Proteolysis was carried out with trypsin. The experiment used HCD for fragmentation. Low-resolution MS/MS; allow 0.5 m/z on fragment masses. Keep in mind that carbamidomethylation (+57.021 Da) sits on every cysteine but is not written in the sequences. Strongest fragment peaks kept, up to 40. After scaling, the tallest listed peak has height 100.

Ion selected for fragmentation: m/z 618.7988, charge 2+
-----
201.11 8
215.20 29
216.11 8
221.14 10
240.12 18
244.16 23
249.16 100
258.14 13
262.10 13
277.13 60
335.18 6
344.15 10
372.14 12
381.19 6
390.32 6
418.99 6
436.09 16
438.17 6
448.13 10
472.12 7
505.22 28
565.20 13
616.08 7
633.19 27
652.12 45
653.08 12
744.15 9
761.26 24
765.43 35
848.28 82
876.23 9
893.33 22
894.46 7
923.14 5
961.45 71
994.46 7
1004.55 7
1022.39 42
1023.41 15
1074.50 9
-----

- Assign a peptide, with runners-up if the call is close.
  TIEQLSETCR - 99%

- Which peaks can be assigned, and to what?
  - y2, 335.18
- y3, 436.09
- y4, 565.20
- y5, 652.12
- y6, 765.43
- y7, 893.33
- y8, 1022.39
- b2, 215.20
- b3, 344.15
- b4, 472.12
- y3-NH3, 418.99
- y7-H2O^2, 438.17
- y5+i, 653.08
- y7+i, 894.46
- y8+i, 1023.41

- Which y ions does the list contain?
  y2, y3, y4, y5, y6, y7 and y8.

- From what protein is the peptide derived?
  Plipastatin synthase subunit D (ppsD, P94459), residues 3551 to 3560.